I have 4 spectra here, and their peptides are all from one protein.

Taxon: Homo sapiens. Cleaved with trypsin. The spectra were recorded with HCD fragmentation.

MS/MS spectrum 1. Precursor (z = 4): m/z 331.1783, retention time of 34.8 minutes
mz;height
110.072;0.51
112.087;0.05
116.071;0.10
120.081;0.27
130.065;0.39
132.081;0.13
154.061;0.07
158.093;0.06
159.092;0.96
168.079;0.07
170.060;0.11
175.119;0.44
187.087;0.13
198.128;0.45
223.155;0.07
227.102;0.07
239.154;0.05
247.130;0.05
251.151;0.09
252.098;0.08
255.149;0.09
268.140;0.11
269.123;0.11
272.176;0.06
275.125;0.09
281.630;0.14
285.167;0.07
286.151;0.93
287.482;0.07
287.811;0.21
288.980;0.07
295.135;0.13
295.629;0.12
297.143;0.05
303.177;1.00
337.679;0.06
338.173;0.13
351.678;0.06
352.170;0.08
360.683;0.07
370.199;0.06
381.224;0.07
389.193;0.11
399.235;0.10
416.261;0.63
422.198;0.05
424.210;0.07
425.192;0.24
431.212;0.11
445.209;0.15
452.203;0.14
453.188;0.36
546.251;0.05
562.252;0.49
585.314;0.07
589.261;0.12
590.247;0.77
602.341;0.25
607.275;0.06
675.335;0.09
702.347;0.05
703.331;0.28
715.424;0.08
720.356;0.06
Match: QGFHHLWLQR (99%)
Identified fragments: [(110.07, "imm H"), (112.09, "imm R-NH3"), (120.08, "imm F"), (158.09, "a2+"), (159.09, "imm W"), (168.08, "b2-H2O+"), (175.12, "y1+"), (223.16, "HL-CO internal"), (247.13, "HH-CO internal"), (251.15, "HL internal"), (275.13, "HH internal"), (285.17, "y2-H2O+"), (286.15, "y2-NH3+"), (295.14, "b5-H2O++"), (295.63, "b5-NH3++"), (303.18, "y2+"), (351.68, "b6-H2O++"), (352.17, "b6-NH3++"), (360.68, "b6++"), (399.24, "y3-NH3+"), (416.26, "y3+"), (445.21, "b7-NH3++"), (452.20, "b4-H2O+"), (453.19, "b4-NH3+"), (585.31, "y4-NH3+"), (589.26, "b5-H2O+"), (590.25, "b5-NH3+"), (602.34, "y4+"), (607.28, "b5+"), (702.35, "b6-H2O+"), (703.33, "b6-NH3+"), (715.42, "y5+"), (720.36, "b6+")]

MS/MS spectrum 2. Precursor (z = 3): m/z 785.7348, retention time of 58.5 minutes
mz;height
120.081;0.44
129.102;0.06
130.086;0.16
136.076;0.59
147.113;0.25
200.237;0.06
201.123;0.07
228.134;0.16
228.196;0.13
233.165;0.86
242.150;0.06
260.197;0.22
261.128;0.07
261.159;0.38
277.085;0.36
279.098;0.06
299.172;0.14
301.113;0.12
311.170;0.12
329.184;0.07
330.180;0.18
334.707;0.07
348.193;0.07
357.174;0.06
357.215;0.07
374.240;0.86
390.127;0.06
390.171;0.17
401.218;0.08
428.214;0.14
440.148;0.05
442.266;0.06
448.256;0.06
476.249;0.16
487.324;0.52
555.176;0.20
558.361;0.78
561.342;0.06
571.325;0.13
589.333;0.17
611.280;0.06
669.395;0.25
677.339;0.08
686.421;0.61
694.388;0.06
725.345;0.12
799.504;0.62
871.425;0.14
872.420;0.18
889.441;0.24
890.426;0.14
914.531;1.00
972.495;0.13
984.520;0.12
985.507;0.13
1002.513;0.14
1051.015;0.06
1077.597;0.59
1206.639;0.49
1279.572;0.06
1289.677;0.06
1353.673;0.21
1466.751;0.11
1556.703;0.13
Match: LFSAGLNGEIM[Oxidation]EYDLQALNIK (99%)
Identified fragments: [(120.08, "imm F"), (129.10, "y1-H2O+"), (130.09, "y1-NH3+"), (136.08, "imm Y"), (147.11, "y1+"), (228.13, "LN internal"), (233.17, "a2+"), (242.15, "LQ internal"), (260.20, "y2+"), (261.13, "IM[Oxidation] internal"), (261.16, "b2+"), (277.09, "M[Oxidation]E internal"), (279.10, "YD internal"), (299.17, "ALN internal"), (301.11, "NGE internal"), (329.18, "SAGL internal"), (330.18, "b3-H2O+"), (348.19, "b3+"), (357.17, "DLQ internal"), (357.22, "y3-NH3+"), (374.24, "y3+"), (390.17, "EIM[Oxidation] internal"), (401.22, "b4-H2O+"), (428.21, "DLQA internal"), (440.15, "M[Oxidation]EY internal"), (448.26, "a5+"), (476.25, "b5+"), (487.32, "y4+"), (555.18, "M[Oxidation]EYD internal"), (558.36, "y5+"), (561.34, "a6+"), (571.33, "b6-H2O+"), (589.33, "b6+"), (669.40, "y6-NH3+"), (677.34, "y11++"), (686.42, "y6+"), (799.50, "y7+"), (871.43, "b9-H2O+"), (872.42, "b9-NH3+"), (889.44, "b9+"), (914.53, "y8+"), (984.52, "b10-H2O+"), (985.51, "b10-NH3+"), (1077.60, "y9+"), (1206.64, "y10+"), (1289.68, "y11-CH4SO+"), (1353.67, "y11+"), (1466.75, "y12+"), (1556.70, "b14+")]

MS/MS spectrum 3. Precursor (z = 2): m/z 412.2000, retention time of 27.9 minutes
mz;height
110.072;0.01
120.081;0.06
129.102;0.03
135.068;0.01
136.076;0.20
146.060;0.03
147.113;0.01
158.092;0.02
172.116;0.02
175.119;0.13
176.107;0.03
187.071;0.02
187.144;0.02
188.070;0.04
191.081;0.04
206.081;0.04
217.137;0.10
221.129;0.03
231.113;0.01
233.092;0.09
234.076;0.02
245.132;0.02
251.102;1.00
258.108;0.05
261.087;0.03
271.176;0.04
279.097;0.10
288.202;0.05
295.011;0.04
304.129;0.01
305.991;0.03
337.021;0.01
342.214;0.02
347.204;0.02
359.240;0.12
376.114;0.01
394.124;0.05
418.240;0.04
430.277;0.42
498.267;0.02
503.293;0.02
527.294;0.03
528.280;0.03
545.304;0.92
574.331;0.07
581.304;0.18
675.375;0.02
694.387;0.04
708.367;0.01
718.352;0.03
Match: N[Deamidated]YDAALR (99%)
Identified fragments: [(136.08, "imm Y"), (158.09, "y1-NH3+"), (175.12, "y1+"), (187.07, "DA internal"), (251.10, "a2+"), (258.11, "DAA internal"), (261.09, "b2-H2O+"), (271.18, "y2-NH3+"), (279.10, "b2+"), (288.20, "y2+"), (342.21, "y3-NH3+"), (359.24, "y3+"), (376.11, "b3-H2O+"), (394.12, "b3+"), (430.28, "y4+"), (527.29, "y5-H2O+"), (528.28, "y5-NH3+"), (545.30, "y5+"), (708.37, "y6+")]

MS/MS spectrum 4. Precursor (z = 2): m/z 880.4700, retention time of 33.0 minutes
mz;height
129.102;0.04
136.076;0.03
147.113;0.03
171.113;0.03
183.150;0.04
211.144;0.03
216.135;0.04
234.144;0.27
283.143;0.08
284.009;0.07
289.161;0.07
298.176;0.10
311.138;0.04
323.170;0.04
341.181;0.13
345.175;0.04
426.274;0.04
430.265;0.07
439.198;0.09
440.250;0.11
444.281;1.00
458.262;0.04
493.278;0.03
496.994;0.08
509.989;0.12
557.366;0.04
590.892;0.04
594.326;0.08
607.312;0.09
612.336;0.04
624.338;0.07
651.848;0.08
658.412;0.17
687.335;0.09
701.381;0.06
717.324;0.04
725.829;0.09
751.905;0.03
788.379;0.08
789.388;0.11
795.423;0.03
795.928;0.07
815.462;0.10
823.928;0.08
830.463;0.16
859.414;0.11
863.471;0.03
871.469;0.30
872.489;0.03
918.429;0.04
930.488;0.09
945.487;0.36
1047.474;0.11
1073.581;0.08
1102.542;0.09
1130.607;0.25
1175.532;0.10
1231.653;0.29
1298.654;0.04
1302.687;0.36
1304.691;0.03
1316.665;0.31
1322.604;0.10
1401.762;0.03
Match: LGSTVATGKN[Deamidated]GDTLPLSK (90%)
Identified fragments: [(129.10, "y1-H2O+"), (147.11, "y1+"), (171.11, "b2+"), (183.15, "LP-CO internal"), (211.14, "LP internal"), (216.14, "y2-H2O+"), (234.14, "y2+"), (298.18, "PLS internal"), (341.18, "b4-H2O+"), (345.18, "GSTV internal"), (426.27, "y4-H2O+"), (430.27, "a5+"), (440.25, "b5-H2O+"), (444.28, "y4+"), (458.26, "b5+"), (557.37, "y5+"), (612.34, "b7-H2O+"), (651.85, "y13++"), (658.41, "y6+"), (701.38, "y14++"), (751.91, "y15++"), (795.42, "y16++"), (815.46, "b9+"), (823.93, "y17++"), (830.46, "y8+"), (871.47, "prec-H2O++"), (930.49, "b10+"), (945.49, "y9+"), (1073.58, "y10+"), (1102.54, "b12+"), (1130.61, "y11+"), (1231.65, "y12+"), (1298.65, "b14-H2O+"), (1302.69, "y13+"), (1316.67, "b14+"), (1401.76, "y14+")]

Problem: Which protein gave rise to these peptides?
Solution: U3 small nucleolar RNA-associated protein 4 homolog (UTP4, Q969X6).

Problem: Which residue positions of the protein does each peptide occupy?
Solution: LFSAGLNGEIMEYDLQALNIK (74-94), NYDAALR (322-328), LGSTVATGKNGDTLPLSK (360-377), QGFHHLWLQR (570-579).

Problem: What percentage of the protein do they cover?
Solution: They cover 8% of the protein, 56 of its 686 residues.